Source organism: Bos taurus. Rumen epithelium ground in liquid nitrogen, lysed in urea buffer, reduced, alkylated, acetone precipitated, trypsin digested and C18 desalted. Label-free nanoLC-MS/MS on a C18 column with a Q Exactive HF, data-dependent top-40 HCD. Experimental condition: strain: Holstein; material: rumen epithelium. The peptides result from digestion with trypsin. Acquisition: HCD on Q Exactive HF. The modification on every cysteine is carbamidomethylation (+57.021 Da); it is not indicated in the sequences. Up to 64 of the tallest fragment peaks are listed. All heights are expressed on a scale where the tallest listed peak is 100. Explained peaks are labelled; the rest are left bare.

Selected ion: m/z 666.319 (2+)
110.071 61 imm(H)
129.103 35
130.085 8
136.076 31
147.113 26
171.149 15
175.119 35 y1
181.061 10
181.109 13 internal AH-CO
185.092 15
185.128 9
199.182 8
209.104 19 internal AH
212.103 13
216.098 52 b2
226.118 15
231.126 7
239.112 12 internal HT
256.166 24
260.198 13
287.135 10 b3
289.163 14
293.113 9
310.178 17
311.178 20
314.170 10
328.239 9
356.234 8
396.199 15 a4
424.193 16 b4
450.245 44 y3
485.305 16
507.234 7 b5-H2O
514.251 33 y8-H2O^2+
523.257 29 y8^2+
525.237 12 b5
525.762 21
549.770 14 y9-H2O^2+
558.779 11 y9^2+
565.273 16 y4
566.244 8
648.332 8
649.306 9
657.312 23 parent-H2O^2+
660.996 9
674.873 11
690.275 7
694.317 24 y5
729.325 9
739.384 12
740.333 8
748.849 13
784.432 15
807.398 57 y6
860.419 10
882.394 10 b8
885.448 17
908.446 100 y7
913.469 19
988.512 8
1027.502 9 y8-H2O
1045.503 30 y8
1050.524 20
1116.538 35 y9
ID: SQAHTLEDFQR (prob. 99%)
Modified residues: none; Calculated monoisotopic mass: 1330.6266 Da; Backbone bonds with an ion: 8 of 10; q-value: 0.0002; Protein's organism: Bos taurus; Observed mass: 1330.623 Da; Stretches of unproven order: S1-Q2, F9-Q10